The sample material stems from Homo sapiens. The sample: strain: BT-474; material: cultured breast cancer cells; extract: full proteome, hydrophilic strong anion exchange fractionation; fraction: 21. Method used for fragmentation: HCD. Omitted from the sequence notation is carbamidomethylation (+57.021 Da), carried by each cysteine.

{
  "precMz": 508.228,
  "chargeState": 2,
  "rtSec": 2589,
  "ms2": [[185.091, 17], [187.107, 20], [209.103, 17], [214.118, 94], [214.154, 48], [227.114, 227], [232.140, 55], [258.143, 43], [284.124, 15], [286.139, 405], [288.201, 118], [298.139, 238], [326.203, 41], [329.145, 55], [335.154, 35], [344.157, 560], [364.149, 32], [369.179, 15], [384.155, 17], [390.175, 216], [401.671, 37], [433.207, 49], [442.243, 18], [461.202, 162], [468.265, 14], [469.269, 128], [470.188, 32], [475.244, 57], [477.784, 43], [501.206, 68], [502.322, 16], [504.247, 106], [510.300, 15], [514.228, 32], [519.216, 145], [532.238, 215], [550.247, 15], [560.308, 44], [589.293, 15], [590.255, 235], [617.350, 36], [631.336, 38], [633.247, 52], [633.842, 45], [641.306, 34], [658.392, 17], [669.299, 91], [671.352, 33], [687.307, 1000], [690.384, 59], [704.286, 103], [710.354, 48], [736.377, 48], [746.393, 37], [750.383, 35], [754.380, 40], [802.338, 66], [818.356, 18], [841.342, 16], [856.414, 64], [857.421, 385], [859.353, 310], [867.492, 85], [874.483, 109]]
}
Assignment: (carb)-LGDPAEYAH
ID confidence: 99%
Source protein: 3-hydroxyacyl-CoA dehydrogenase type-2 (HSD17B10, Q99714)
Protein positions: 227-235
Fragment matches: {"227.114": "y2", "390.175": "y3", "519.216": "y4", "590.255": "y5", "687.307": "y6", "344.157": "y6++", "802.338": "y7", "401.671": "y7++", "859.353": "y8", "214.118": "b2", "329.145": "b3", "209.103": "y2-H2O", "501.206": "y4-H2O", "669.299": "y6-H2O", "335.154": "y6-H2O++", "841.342": "y8-H2O", "284.124": "internal-DPA", "298.139": "internal-PAE", "364.149": "internal-AEY", "461.202": "internal-PAEY", "532.238": "internal-PAEYA"}